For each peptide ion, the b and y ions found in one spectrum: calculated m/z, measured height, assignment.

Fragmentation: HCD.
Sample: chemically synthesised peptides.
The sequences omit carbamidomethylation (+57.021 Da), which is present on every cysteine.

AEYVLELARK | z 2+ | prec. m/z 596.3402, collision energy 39
peak 147.113 / 4 y(1)
peak 201.087 / 63 b(2)
peak 364.150 / 28 b(3)
peak 414.769 / 9 y(7)^2+
peak 487.335 / 25 y(4)
peak 496.300 / 14 y(8)^2+
peak 729.462 / 100 y(6)
peak 828.530 / 54 y(7)
peak 991.594 / 42 y(8)

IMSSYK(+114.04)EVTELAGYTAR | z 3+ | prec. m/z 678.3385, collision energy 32
peak 175.119 / 13 y(1)
peak 245.132 / 25 b(2)
peak 246.156 / 4 y(2)
peak 332.164 / 5 b(3)
peak 347.204 / 13 y(3)
peak 510.267 / 16 y(4)
peak 567.289 / 100 y(5)
peak 577.282 / 3 b(9)^2+
peak 582.259 / 3 b(5)
peak 638.326 / 94 y(6)
peak 726.378 / 5 y(12)^2+
peak 751.410 / 47 y(7)
peak 807.910 / 4 y(13)^2+
peak 824.397 / 3 b(6)
peak 880.452 / 28 y(8)
peak 894.430 / 3 b(15)^2+
peak 894.942 / 4 y(15)^2+
peak 953.440 / 5 b(7)
peak 960.462 / 3 y(16)^2+
peak 981.500 / 48 y(9)
peak 1052.508 / 5 b(8)
peak 1080.568 / 23 y(10)
peak 1209.611 / 28 y(11)
peak 1282.598 / 5 b(10)

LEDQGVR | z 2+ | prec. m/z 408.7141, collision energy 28
peak 175.119 / 22 y(1)
peak 243.134 / 31 b(2)
peak 331.209 / 17 y(3)
peak 459.267 / 30 y(4)
peak 574.294 / 100 y(5)
peak 642.309 / 2 b(6)
peak 703.337 / 56 y(6)

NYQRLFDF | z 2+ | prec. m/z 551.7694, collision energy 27
peak 166.086 / 100 y(1)
peak 281.113 / 32 y(2)
peak 562.273 / 13 b(4)
peak 675.357 / 22 b(5)
peak 697.367 / 21 y(5)
peak 822.426 / 52 b(6)
peak 825.425 / 67 y(6)
peak 937.453 / 35 b(7)
peak 988.489 / 7 y(7)